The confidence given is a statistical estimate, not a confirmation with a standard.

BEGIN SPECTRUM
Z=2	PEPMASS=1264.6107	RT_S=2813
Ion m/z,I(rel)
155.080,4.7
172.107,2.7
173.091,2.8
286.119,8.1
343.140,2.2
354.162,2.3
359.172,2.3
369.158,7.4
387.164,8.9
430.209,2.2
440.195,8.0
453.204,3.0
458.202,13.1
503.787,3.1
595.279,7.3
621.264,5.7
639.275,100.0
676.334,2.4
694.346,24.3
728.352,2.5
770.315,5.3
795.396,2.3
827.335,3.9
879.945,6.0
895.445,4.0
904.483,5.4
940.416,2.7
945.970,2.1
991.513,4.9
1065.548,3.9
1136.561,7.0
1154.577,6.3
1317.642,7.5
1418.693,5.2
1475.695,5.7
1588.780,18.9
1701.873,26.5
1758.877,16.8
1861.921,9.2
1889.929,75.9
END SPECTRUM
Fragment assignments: internal-PG at 155.080; internal-TA at 173.091; internal-GMP at 286.119; internal-GMPG at 343.140; y3 at 354.162; internal-PGMT at 387.164; internal-HTDV at 453.204; internal-PGMTA at 458.202; b5 at 595.279; y6-H2O at 621.264; y6 at 639.275; b6-H2O at 676.334; b6 at 694.346; y7 at 770.315; y8 at 827.335; b16++ at 879.945; b8 at 904.483; y9 at 940.416; b9 at 991.513; b10-H2O at 1136.561; b10 at 1154.577; b11 at 1317.642; b12 at 1418.693; b13 at 1475.695; b14 at 1588.780; b15 at 1701.873; b16 at 1758.877; b17 at 1889.929
Putative peptide: IQHTDVPLSYYTGLLGMPGMTAY [very high, 99%]
Modifications: none
Molecular formula: C115H174N26O34S2
Monoisotopic mass: 2527.2127 Da
Error: -2.3 ppm
Measured neutral mass: 2527.207 Da
Residues the ladder does not order: I1-D5, P7-L8, P18-M20, T21-Y23

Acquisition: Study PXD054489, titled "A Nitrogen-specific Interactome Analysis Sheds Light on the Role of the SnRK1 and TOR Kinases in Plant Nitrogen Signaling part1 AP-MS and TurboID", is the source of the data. The sample material stems from Arabidopsis thaliana. AP-MS: IgG magnetic bead purification of GSrhino baits, on-bead Trypsin/Lys-C digest. PL-MS: TurboID biotinylation, streptavidin enrichment under denaturing conditions, on-bead digest plus acid elution. Nano-LC on 50 cm µPAC C18 column, Q Exactive DDA top5, positive mode. Experimental condition: strain: PSB-D cell culture; material: cell suspension culture cells. Digestion was done with trypsin. The instrument used was Q Exactive.